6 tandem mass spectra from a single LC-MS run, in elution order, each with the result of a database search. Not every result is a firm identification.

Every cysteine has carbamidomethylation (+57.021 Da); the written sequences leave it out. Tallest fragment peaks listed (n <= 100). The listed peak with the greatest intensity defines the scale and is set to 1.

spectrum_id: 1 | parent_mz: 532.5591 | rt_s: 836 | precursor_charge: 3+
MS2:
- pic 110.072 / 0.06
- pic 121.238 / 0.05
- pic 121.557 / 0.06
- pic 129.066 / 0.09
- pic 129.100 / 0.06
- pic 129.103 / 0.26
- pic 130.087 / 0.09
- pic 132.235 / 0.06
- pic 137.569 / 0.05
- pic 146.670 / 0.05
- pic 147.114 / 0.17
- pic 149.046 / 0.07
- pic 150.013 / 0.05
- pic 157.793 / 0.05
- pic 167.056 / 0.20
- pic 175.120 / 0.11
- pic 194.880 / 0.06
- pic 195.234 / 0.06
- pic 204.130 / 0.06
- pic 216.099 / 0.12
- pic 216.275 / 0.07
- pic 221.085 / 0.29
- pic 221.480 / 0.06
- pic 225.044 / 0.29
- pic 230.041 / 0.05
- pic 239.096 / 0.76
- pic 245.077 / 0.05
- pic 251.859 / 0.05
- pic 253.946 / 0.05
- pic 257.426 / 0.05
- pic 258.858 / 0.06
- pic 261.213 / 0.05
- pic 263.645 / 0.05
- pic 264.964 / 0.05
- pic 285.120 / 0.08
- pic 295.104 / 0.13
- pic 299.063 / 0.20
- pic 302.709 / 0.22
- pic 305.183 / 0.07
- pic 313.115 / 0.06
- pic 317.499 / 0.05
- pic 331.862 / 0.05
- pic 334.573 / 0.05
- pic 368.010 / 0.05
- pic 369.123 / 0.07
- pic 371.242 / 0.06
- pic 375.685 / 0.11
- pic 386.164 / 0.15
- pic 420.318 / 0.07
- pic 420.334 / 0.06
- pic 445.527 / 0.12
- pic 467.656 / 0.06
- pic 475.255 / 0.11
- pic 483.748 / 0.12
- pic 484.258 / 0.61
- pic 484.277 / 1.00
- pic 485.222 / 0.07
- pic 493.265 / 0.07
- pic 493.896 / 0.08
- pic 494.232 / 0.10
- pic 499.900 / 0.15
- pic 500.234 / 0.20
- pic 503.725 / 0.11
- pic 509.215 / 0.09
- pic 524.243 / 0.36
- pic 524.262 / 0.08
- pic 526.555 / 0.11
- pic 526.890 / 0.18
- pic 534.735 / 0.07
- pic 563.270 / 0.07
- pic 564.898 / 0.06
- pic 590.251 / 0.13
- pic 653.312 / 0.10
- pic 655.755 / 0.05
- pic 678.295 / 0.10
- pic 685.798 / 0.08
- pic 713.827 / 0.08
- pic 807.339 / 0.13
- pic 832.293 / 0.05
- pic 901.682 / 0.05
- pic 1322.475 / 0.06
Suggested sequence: unidentified
Measured neutral mass: 1594.655 Da

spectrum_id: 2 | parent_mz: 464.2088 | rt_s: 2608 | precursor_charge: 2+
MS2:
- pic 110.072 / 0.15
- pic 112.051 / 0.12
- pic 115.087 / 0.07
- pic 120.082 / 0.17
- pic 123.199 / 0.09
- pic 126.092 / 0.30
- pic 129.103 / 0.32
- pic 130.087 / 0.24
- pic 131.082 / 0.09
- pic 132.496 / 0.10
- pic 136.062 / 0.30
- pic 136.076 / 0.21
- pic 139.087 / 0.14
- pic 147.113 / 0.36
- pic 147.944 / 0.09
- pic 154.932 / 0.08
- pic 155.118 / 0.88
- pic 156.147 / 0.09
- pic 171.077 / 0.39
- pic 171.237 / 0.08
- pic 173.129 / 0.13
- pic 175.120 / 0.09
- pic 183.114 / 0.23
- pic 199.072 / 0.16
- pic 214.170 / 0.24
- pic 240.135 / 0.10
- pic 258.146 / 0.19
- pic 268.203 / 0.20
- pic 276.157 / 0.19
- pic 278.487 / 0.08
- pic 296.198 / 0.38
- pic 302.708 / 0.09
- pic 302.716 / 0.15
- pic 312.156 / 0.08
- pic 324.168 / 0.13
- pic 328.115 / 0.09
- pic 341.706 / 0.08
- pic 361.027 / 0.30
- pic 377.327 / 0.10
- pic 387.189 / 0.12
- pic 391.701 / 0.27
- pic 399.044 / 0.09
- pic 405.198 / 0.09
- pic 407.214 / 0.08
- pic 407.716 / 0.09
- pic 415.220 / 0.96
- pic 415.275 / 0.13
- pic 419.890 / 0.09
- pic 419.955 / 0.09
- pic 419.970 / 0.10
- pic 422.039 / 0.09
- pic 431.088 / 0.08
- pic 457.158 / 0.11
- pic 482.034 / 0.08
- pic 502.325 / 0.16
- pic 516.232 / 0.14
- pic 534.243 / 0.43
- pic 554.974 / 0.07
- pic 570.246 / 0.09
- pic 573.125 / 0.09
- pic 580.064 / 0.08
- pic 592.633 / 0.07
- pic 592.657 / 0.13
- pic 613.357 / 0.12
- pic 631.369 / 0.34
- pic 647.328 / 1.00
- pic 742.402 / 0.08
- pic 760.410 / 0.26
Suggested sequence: S(ph)LLEEEK
Confidence: 95%
Modifications: phosphorylation on S1
Formula: C36H63N8O18P
Monoisotopic mass: 926.3998 Da
Measured neutral mass: 926.403 Da
Fragment annotation:
m/z 129.103: y1-H2O
m/z 130.087: y1-NH3
m/z 147.113: y1
m/z 183.114: b2-H3PO4
m/z 258.146: y2-H2O
m/z 276.157: y2
m/z 296.198: b3-H3PO4
m/z 324.168: y5++
m/z 387.189: y3-H2O
m/z 405.198: y3
m/z 415.220: precursor-H3PO4++
m/z 516.232: y4-H2O
m/z 534.243: y4
m/z 647.328: y5
m/z 742.402: y6-H2O
m/z 760.410: y6

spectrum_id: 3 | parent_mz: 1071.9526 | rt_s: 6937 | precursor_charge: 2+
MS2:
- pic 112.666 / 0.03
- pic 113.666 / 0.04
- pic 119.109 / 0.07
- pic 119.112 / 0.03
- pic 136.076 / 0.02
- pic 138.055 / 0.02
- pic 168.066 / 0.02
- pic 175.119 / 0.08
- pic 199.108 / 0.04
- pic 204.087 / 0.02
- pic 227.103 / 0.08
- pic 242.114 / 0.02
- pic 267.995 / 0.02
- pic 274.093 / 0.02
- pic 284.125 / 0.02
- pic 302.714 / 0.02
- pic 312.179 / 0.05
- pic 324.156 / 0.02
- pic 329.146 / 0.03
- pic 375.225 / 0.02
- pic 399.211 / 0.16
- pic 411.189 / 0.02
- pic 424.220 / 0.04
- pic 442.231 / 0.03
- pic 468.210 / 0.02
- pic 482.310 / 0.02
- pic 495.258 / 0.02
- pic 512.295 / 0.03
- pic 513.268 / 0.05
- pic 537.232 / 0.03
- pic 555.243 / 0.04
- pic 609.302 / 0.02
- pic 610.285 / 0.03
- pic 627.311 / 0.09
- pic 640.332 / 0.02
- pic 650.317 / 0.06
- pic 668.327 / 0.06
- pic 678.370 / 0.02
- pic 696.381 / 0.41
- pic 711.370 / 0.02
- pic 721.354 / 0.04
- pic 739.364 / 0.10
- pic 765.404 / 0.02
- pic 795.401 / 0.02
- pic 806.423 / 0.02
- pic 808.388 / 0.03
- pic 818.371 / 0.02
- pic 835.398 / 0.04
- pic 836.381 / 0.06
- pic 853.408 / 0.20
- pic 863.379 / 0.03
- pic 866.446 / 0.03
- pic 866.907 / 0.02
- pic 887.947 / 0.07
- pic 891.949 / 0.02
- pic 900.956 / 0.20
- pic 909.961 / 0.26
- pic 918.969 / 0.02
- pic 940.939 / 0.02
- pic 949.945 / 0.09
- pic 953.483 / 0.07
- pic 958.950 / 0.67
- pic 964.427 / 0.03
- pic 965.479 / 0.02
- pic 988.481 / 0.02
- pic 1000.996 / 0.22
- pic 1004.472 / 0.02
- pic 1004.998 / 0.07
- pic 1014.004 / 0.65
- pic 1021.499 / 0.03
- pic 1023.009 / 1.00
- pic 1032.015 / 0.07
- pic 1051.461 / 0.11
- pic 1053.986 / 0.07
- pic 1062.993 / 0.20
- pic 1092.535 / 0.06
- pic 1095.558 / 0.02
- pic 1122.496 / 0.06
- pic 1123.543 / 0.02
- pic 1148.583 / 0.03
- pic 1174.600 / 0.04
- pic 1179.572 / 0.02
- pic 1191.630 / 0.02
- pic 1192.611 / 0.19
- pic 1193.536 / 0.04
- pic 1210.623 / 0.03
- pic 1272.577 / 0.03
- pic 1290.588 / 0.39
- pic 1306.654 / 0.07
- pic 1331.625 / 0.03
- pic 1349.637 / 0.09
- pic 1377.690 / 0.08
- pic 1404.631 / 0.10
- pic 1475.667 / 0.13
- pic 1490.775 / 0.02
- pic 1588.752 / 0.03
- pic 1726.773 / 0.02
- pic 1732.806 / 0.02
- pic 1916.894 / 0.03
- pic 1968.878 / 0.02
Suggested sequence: unknown
Measured neutral mass: 2141.891 Da

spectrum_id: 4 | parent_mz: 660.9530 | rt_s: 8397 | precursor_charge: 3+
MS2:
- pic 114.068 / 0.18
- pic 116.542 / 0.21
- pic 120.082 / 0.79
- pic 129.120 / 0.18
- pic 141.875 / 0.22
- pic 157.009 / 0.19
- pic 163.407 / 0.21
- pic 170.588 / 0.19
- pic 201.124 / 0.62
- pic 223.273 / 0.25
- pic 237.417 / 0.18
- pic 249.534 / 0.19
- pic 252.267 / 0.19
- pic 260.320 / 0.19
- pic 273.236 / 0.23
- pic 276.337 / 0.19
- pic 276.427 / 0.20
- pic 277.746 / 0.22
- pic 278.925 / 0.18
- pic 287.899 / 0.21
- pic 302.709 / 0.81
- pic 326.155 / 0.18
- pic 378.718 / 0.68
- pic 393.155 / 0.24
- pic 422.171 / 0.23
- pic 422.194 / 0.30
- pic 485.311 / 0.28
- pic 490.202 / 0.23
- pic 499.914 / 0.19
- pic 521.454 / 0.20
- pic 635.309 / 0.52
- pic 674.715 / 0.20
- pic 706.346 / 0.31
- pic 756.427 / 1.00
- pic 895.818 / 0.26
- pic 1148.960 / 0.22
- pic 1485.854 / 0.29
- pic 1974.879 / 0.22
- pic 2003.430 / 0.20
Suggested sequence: no confident match
Measured neutral mass: 1979.837 Da

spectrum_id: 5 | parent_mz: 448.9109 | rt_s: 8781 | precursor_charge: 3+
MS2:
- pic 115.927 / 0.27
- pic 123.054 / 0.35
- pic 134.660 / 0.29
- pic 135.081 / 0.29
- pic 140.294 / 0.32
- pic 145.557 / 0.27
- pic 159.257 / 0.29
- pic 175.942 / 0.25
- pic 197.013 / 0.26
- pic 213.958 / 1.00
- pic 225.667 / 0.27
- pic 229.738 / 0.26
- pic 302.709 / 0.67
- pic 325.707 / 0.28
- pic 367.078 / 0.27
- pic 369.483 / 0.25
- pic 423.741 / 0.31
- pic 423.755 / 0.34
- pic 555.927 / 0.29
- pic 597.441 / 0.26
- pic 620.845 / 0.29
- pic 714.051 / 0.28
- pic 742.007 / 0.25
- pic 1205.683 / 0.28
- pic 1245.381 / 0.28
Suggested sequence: unknown
Measured neutral mass: 1343.711 Da

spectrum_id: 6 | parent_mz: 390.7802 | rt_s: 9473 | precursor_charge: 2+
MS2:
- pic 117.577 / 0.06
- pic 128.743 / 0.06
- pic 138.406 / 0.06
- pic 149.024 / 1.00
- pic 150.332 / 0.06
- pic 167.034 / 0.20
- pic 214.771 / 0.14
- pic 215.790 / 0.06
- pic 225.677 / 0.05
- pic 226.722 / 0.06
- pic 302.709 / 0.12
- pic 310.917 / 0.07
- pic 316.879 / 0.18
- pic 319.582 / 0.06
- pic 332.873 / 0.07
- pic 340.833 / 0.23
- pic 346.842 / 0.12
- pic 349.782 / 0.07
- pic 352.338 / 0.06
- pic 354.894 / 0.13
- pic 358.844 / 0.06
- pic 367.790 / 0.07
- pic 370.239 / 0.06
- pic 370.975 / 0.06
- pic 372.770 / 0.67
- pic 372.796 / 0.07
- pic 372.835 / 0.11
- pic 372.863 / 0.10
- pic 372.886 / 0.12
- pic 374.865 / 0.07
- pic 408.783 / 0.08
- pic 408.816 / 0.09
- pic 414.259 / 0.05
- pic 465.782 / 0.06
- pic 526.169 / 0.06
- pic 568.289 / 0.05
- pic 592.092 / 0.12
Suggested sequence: not identified
Measured neutral mass: 779.546 Da

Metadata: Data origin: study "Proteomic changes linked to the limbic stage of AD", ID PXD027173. The sample was prepared from Homo sapiens. The sample: material: brain tissue, perirhinal cortex; clinical group: Alzheimer's disease (Braak stage III-IV); extract: Fe(III)-IMAC phosphopeptide enrichment. The protease used was trypsin. Fragment spectra were generated by HCD and measured on Q Exactive HF.